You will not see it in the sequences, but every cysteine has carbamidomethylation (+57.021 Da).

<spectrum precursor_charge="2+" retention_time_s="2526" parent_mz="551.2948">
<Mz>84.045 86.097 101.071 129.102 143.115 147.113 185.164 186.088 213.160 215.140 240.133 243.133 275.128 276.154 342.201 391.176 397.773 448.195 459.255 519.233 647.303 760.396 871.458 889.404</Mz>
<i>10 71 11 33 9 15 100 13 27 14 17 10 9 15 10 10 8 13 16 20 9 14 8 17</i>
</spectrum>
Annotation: y1 +K 147.11; y2 +E 276.15; y3 +D 391.18; y4 +G 448.20; y5 +A 519.23; y6 +Q 647.30; y7 +I 760.40; b2 +VI 213.16; b3 +E 342.20; y1-H2O 129.10; a2 185.16; internal-IE-CO 215.14; internal-IE 243.13; imm. E-H2O 84.05; imm. L/I 86.10; imm. Q 101.07
Assignment: VIEIQAGDEK, 99%
Error: +3.3 ppm; Share of listed intensity explained: 80%; Protein match: Oxidoreductase, pyridine nucleotide-disulfide, class I (SPD_1415, A0A0H2ZMK9); Precursor neutral mass: 1100.575 Da; Order taken from the database: V1-I2

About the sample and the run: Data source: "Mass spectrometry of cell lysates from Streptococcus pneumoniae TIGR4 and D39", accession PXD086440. Species in the dataset: Streptococcus pneumoniae TIGR4 and Streptococcus pneumoniae D39. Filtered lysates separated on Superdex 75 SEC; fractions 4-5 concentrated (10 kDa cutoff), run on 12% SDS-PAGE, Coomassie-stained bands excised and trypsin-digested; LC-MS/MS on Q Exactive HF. Proteins were cut into peptides with trypsin. The mass spectrometer was Q Exactive HF.